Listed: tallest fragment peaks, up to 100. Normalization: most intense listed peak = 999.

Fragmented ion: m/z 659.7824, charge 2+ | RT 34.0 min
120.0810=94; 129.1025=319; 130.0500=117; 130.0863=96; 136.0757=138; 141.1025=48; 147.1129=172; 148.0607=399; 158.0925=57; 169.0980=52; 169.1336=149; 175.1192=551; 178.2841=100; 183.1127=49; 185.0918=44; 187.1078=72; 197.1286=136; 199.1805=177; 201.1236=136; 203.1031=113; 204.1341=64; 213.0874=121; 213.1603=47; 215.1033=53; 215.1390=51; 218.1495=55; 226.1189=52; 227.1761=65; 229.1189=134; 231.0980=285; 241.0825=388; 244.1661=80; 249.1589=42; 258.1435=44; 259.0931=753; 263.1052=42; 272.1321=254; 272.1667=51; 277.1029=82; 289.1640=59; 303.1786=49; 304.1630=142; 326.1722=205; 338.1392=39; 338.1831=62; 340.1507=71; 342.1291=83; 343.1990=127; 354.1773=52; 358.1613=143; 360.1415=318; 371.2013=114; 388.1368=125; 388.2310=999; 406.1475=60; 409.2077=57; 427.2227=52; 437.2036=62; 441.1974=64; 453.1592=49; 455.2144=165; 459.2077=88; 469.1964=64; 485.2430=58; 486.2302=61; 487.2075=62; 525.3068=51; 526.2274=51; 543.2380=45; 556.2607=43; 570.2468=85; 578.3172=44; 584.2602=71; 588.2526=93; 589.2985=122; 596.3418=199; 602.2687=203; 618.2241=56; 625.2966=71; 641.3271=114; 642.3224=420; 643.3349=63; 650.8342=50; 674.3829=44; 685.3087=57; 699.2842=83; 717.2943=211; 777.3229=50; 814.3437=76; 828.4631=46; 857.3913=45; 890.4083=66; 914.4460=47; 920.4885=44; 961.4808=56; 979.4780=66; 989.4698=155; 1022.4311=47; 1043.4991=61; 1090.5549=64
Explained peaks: [(148.0607, "y_1"), (277.1029, "y_2"), (406.1475, "y_3"), (602.2687, "y_5"), (231.0980, "b_2"), (360.1415, "b_3"), (459.2077, "b_4"), (588.2526, "b_5"), (717.2943, "b_6"), (814.3437, "b_7"), (130.0500, "y_1-H2O"), (259.0931, "y_2-H2O"), (388.1368, "y_3-H2O"), (487.2075, "y_4-H2O"), (584.2602, "y_5-H2O"), (213.0874, "b_2-H2O"), (342.1291, "b_3-H2O"), (441.1974, "b_4-H2O"), (570.2468, "b_5-H2O"), (699.2842, "b_6-H2O"), (203.1031, "a_2"), (326.1722, "int EPV"), (340.1507, "int EEV-H2O"), (358.1613, "int EEV"), (455.2144, "int VEEP")]
Top hit: TEEVEEPVEEE [0.99]
Modified residues: none; Chemical formula: C54H83N11O27; Precursor mass error: +3.2 ppm; Explained intensity: 34%; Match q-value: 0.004

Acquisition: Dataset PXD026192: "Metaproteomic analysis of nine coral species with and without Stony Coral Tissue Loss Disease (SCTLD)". Recorded for this sample: organism: Pseudodiploria clivosa; material: coral nubbin (tissue with skeleton). Digestion protease: trypsin. The mass spectrometer used for acquisition was Orbitrap Fusion Lumos.